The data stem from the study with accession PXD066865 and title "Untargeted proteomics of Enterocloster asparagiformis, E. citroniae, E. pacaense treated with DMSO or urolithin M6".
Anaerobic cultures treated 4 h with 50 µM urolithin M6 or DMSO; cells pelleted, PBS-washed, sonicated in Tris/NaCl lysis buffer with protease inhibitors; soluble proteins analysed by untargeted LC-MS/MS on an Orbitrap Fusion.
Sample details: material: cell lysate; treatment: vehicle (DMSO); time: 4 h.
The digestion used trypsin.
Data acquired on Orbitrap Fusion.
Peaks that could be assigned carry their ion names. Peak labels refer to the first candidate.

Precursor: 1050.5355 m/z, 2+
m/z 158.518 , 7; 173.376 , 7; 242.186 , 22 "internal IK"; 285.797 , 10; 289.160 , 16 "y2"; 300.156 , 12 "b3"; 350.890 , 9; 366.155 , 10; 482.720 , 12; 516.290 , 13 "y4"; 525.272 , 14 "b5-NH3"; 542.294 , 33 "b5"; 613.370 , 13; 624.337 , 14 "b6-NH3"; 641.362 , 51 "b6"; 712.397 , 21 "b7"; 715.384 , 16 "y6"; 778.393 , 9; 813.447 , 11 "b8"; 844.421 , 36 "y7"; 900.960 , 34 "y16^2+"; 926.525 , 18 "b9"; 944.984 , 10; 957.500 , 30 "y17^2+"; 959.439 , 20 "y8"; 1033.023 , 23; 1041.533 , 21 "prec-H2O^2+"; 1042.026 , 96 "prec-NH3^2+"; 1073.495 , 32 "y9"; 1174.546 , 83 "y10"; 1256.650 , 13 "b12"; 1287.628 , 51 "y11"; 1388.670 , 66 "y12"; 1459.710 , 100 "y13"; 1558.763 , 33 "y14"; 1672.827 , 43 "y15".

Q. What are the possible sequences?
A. GEIKNVATLTNDEQANINR
Est. probability: 0.99
Next best: -